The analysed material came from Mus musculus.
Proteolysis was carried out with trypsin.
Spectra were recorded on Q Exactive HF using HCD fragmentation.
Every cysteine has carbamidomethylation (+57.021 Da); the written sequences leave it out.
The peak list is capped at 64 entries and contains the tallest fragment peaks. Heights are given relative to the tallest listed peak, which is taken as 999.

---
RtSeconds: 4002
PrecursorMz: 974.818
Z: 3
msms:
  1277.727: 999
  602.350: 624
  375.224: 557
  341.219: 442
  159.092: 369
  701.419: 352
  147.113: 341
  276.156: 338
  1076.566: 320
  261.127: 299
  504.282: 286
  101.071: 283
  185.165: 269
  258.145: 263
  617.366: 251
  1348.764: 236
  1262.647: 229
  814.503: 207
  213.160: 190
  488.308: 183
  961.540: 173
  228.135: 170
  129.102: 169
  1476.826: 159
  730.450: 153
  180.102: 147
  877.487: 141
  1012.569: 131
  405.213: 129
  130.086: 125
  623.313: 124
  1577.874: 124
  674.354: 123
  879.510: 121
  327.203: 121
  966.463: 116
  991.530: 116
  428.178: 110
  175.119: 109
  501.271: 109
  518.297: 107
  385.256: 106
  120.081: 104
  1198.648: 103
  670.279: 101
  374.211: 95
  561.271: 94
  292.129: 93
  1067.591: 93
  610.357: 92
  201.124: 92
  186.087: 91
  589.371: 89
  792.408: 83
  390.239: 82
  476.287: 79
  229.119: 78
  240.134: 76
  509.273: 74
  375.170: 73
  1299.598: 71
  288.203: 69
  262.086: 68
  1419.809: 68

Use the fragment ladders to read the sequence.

Given a precursor m/z of 974.818 and a charge of 3+, the neutral mass equals 2921.432 Da.

y series read C-terminus first; origin at water plus a proton (19.018):
y1 147.113: +128.095 = K
y2 276.156: +129.043 = E
y3 375.224: +99.068 = V
y4 488.308: +113.084 = L/I
y5 602.350: +114.042 = N
y6 701.419: +99.069 = V
y7 814.503: +113.084 = L/I
y8 961.540: +147.037 = M(+15.99)
y9 1076.566: +115.026 = D
y10 1262.647: +186.081 = W
Difference between MH+ and the last y ion: 1659.79 = an unresolved gap

Beginning at a proton (1.007), read the b ions from the N-terminus:
b2 213.160: +212.153 = perhaps L/I + V (order unknown)
b3 341.219: +128.059 = Q
b4 504.282: +163.063 = Y
b5 617.366: +113.084 = L/I
b6 730.450: +113.084 = L/I
b7 877.487: +147.037 = M(+15.99)
b8 991.530: +114.043 = N

Given the precursor mass, the b ion at 991.530 and the y ion at 1262.647 break bonds that are 669.27 apart: an unresolved gap

The steps fix (212.153 Da)QYLLM[Oxidation]N(669.27 Da)WDM[Oxidation]LVNLVEK, where a mass stands for residues that they leave open. L = Leu or Ile.

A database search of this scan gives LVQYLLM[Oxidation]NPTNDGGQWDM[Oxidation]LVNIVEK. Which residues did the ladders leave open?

The gap of 212.153 is LV, calculated 212.152.
The gap of 669.27 is PTNDGGQ, calculated 669.272.
Peptide mass: 2921.430 Da (calculated).

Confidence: 0.99
Explained peaks:
147.113	y1
276.156	y2
375.224	y3
488.308	y4
602.350	y5
701.419	y6
814.503	y7
961.540	y8
1076.566	y9
1262.647	y10
966.463	y17²⁺
213.160	b2
341.219	b3
504.282	b4
617.366	b5
730.450	b6
877.487	b7
991.530	b8
129.102	y1-H2O
130.086	y1-NH3
258.145	y2-H2O
1012.569	y9-CH4SO
1198.648	y10-CH4SO
623.313	y10-NH3²⁺
185.165	a2
476.287	a4
589.371	a5
186.087	internal GQ
201.124	internal VE-CO
228.135	internal VQ
229.119	internal VE
261.127	internal LM[Oxidation]
262.086	internal M[Oxidation]N
292.129	internal QY
327.203	internal LVN
374.211	internal LLM[Oxidation]
375.170	internal LM[Oxidation]N
390.239	internal YLL
405.213	internal QYL
428.178	internal PTND
518.297	internal QYLL
101.071	imm. Q
159.092	imm. W